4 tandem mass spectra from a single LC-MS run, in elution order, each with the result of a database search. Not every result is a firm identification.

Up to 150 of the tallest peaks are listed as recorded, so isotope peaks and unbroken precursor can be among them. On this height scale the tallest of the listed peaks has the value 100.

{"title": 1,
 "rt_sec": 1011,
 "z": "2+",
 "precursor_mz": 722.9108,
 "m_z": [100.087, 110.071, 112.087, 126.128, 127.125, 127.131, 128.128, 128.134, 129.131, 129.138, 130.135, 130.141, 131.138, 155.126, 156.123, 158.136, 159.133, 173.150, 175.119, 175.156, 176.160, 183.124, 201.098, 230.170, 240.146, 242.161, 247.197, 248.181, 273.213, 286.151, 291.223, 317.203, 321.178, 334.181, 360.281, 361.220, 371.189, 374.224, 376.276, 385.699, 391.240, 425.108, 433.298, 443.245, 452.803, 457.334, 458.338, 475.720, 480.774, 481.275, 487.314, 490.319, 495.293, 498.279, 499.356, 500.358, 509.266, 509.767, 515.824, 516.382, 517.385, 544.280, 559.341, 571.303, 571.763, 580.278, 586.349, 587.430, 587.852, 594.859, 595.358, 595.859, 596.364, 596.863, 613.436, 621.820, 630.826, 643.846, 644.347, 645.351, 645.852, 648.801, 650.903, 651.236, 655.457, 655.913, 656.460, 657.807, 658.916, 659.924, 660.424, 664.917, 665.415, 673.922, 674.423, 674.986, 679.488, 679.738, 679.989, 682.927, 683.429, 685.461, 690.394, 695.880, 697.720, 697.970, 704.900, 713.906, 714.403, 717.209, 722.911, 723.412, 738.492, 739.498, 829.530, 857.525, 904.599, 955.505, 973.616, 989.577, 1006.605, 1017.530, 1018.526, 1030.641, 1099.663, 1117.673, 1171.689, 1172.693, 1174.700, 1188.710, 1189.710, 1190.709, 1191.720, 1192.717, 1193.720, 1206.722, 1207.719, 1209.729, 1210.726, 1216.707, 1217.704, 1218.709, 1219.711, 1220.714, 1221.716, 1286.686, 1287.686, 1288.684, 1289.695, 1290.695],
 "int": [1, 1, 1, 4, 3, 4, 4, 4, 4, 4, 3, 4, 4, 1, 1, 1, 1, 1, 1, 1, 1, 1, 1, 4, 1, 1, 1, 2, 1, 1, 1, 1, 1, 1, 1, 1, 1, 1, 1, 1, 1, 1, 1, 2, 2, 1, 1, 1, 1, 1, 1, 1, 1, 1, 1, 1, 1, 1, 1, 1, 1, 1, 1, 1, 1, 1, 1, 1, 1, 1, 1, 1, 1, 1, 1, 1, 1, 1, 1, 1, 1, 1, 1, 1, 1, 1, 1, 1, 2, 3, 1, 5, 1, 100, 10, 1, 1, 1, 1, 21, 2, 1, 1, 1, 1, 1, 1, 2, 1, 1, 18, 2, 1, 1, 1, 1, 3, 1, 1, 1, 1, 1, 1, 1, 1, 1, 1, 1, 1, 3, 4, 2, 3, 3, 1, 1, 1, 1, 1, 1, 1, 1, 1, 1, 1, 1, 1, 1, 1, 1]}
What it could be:
- (+229.16)-S(+79.97)GSGK(+229.16)GGK(+229.16) 50%
- (+229.16)-SGS(+79.97)GK(+229.16)GGK(+229.16) 40%
Positional isomers that this scan does not fully resolve.
Source protein: Peptidyl-prolyl cis-trans isomerase NIMA-interacting 4 (Pin4, Q9CWW6) | Protein positions: 7-14
Fragment annotation, assuming the first:
  126.128 reporter ion
  127.125 reporter ion
  127.131 reporter ion
  128.128 reporter ion
  128.134 reporter ion
  129.131 reporter ion
  129.138 reporter ion
  130.135 reporter ion
  130.141 reporter ion
  131.138 reporter ion
  230.170 intact tag
  376.276 y1
  433.298 y2
  443.245 b3-H3PO4
  452.803 y5^2
  487.314 y6-H2O^2
  490.319 y3
  515.824 y7-H2O^2
  559.341 internal GSGK(+229.16)
  673.922 prec-H3PO4^2
  674.423 prec-H3PO4^2+i
  713.906 prec-H2O^2
  714.403 prec-H2O^2+i
  722.911 prec^2
  723.412 prec^2+i
  857.525 b5-H3PO4
  904.599 y5
  955.505 b5
  973.616 y6-H2O
  1030.641 y7-H2O

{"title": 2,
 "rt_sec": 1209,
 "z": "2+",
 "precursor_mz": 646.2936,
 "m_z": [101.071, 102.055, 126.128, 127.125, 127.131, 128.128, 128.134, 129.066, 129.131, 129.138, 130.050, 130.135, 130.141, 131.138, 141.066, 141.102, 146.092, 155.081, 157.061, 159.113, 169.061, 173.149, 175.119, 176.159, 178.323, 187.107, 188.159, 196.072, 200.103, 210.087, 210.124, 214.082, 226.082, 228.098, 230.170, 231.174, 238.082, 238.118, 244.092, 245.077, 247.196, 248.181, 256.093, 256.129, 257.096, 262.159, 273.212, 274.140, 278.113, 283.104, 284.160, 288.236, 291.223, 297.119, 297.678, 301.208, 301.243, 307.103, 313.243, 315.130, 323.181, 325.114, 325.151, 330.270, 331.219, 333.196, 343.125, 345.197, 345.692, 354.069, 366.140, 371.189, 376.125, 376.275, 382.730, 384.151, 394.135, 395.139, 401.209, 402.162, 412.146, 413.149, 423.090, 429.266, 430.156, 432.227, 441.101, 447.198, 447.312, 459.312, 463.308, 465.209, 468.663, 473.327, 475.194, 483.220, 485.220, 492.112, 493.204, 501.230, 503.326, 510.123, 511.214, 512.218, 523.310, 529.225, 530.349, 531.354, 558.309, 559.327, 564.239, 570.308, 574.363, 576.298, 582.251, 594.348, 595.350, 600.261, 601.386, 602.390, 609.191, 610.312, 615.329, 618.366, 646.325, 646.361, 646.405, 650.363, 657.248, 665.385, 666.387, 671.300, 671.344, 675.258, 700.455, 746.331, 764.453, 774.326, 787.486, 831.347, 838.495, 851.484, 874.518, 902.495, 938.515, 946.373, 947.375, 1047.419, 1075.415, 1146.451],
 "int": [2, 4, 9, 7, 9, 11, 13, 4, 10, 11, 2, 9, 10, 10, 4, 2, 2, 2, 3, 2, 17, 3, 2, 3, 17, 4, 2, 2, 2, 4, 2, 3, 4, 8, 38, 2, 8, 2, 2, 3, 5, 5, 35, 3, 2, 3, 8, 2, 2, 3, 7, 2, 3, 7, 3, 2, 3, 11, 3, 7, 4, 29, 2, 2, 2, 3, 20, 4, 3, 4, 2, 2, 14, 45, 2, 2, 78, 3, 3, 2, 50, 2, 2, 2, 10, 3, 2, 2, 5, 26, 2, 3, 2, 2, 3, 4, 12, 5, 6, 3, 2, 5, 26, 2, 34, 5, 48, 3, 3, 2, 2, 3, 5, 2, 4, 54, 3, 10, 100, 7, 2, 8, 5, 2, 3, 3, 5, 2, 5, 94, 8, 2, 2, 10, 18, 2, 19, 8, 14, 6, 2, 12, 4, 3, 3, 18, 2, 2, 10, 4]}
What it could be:
- (+42.01)-SGS(+79.97)SSVAAM(+15.99)K(+229.16) 55%
- (+42.01)-S(+79.97)GSSSVAAM(+15.99)K(+229.16) 45%
Positional isomers that this scan does not fully resolve.
Source protein: Guanine nucleotide-binding protein G(I)/G(S)/G(O) subunit gamma-5 (Gng5, Q80SZ7) | Protein positions: 2-11
Fragment annotation, assuming the first:
  102.055 a1
  126.128 reporter ion
  127.125 reporter ion
  127.131 reporter ion
  128.128 reporter ion
  128.134 reporter ion
  129.131 reporter ion
  129.138 reporter ion
  130.135 reporter ion
  130.141 reporter ion
  131.138 reporter ion
  169.061 b2-H2O
  230.170 intact tag
  231.174 intact tag+i
  256.093 b3-H3PO4
  256.129 internal SSV-H2O
  257.096 b3-H3PO4+i
  274.140 internal SSV
  343.125 b4-H3PO4
  354.069 b3
  376.275 y1
  382.730 y5^2
  423.090 b4-H2O
  430.156 b5-H3PO4
  441.101 b4
  459.312 y2-CH4SO
  510.123 b5-H2O
  523.310 y2
  529.225 b6-H3PO4
  530.349 y3-CH4SO
  531.354 y3-CH4SO+i
  594.348 y3
  595.350 y3+i
  600.261 b7-H3PO4
  601.386 y4-CH4SO
  602.390 y4-CH4SO+i
  609.191 b6-H2O
  665.385 y4
  666.387 y4+i
  671.300 b8-H3PO4
  700.455 y5-CH4SO
  764.453 y5
  787.486 y6-CH4SO
  851.484 y6
  874.518 y7-CH4SO
  938.515 y7

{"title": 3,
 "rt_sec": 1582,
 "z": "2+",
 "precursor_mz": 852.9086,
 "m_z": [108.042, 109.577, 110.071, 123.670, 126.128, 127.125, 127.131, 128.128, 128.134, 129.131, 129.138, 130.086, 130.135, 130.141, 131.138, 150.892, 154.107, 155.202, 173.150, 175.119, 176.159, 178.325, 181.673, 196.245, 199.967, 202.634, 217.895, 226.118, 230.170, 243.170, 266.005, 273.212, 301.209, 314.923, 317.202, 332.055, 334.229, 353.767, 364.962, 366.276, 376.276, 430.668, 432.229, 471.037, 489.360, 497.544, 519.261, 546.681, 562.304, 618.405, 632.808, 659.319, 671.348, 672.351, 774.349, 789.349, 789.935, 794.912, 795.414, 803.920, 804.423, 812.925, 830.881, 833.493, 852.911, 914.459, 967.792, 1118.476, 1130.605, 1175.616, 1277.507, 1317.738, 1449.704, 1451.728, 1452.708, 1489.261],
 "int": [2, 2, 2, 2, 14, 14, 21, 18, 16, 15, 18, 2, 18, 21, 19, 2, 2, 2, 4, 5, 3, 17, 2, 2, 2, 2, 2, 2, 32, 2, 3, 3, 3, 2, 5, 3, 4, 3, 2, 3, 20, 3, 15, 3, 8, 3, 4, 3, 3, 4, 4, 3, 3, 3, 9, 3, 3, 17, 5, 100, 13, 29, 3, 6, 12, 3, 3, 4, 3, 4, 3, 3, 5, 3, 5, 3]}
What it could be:
- (+229.16)-SDSAS(+79.97)DSQEIK(+229.16) 98%
Modifications: a TMT 6/10/11-plex tag on the N-terminus, phosphorylation on S5 and a TMT 6/10/11-plex tag on K11 | Source protein: Glycylpeptide N-tetradecanoyltransferase 2 (Nmt2, O70311) | Protein positions: 66-76
Fragment annotation:
  126.128 reporter ion
  127.125 reporter ion
  127.131 reporter ion
  128.128 reporter ion
  128.134 reporter ion
  129.131 reporter ion
  129.138 reporter ion
  130.135 reporter ion
  130.141 reporter ion
  131.138 reporter ion
  230.170 intact tag
  317.202 b1
  376.276 y1
  432.229 b2
  489.360 y2
  519.261 b3
  618.405 y3
  659.319 b5-H3PO4
  774.349 b6-H3PO4
  803.920 prec-H3PO4^2
  804.423 prec-H3PO4^2+i
  833.493 y5
  852.911 prec^2
  1118.476 b9-H3PO4
  1175.616 y9-H3PO4

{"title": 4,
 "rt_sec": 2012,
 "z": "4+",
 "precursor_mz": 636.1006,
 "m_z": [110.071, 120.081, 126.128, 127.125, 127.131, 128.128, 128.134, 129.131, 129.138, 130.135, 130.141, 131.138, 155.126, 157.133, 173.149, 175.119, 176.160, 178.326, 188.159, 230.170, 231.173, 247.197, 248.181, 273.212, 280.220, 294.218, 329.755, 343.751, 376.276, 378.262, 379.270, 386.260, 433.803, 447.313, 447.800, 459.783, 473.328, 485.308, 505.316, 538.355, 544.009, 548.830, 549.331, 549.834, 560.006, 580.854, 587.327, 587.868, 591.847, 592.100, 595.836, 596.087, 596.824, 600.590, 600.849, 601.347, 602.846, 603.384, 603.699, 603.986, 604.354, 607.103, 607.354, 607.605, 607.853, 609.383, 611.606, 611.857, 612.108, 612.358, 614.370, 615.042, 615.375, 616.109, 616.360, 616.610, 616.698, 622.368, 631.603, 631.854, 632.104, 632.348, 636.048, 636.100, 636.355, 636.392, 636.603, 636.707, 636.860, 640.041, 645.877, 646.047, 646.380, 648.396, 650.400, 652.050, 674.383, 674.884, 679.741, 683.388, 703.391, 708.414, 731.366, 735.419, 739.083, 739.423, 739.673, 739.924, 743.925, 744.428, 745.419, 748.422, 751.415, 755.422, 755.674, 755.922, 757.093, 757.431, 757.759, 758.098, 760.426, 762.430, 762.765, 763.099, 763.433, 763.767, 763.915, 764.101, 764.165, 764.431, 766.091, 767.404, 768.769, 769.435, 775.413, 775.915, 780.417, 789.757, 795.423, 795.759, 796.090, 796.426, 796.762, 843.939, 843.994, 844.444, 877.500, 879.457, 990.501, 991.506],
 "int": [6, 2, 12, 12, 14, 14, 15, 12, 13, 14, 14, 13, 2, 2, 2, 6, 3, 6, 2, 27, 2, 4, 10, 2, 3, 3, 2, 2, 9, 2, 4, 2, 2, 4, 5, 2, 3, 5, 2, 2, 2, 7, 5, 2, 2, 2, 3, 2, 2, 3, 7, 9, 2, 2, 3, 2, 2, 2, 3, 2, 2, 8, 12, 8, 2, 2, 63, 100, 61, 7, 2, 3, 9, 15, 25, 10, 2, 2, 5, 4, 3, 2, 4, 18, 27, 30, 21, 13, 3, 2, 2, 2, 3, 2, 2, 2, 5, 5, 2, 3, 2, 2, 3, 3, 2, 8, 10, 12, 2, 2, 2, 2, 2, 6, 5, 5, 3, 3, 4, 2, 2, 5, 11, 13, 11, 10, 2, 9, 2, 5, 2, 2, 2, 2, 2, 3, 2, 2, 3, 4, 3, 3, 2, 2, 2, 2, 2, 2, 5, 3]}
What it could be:
- (+229.16)-K(+229.16)VAHSDK(+229.16)PGS(+79.97)TSAVSFR 85%
Modifications: a TMT 6/10/11-plex tag on the N-terminus, a TMT 6/10/11-plex tag on K1, a TMT 6/10/11-plex tag on K7 and phosphorylation on S10 | Source protein: Vesicle-associated membrane protein-associated protein A (Vapa, Q9WV55) | Protein positions: 205-221
Fragment annotation:
  110.071 imm. H
  120.081 imm. F
  126.128 reporter ion
  127.125 reporter ion
  127.131 reporter ion
  128.128 reporter ion
  128.134 reporter ion
  129.131 reporter ion
  129.138 reporter ion
  130.135 reporter ion
  130.141 reporter ion
  131.138 reporter ion
  175.119 y1
  230.170 intact tag
  231.173 intact tag+i
  294.218 b1^2
  343.751 b2^2
  379.270 b3^2
  447.800 b4^2
  485.308 b7^3
  548.830 b6^2
  549.331 b6^2+i
  549.834 b6^2+2i
  611.606 prec-H3PO4^4
  611.857 prec-H3PO4^4+i
  612.108 prec-H3PO4^4+2i
  612.358 prec-H3PO4^4+3i
  631.603 prec-H2O^4
  631.854 prec-H2O^4+i
  632.104 prec-H2O^4+2i
  636.100 prec^4
  636.355 prec^4+i
  636.603 prec^4+2i
  674.383 y11-H3PO4^2
  674.884 y11-H3PO4^2+i
  767.404 y7
  775.413 y13-H3PO4^2
  775.915 y13-H3PO4^2+i
  789.757 b16^3
  843.939 y14-H3PO4^2
  844.444 y14-H3PO4^2+i
  879.457 y15-H3PO4^2
  990.501 y10-H3PO4
  991.506 y10-H3PO4+i

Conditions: Species of origin: Mus musculus. The study asks how the natural compound Corylin delays aging in mice, using proteome, phosphoproteome and lysine acetylome profiling of quadriceps, kidney and liver from male and female mice. Young, aged, and aged Corylin-treated mice are compared, with samples multiplexed by TMT 10-plex labeling alongside a pooled reference channel. These runs are the phosphoproteome part. Sample details: strain: C57BL/6J; material: quadriceps muscle; extract: TiO2 phosphopeptide enrichment (acetyl-lysine flow-through); sex: male; mixed groups: young, aged, aged + Corylin, pooled reference. Enzymatic digestion was performed using trypsin. MS instrument: Orbitrap Fusion Lumos.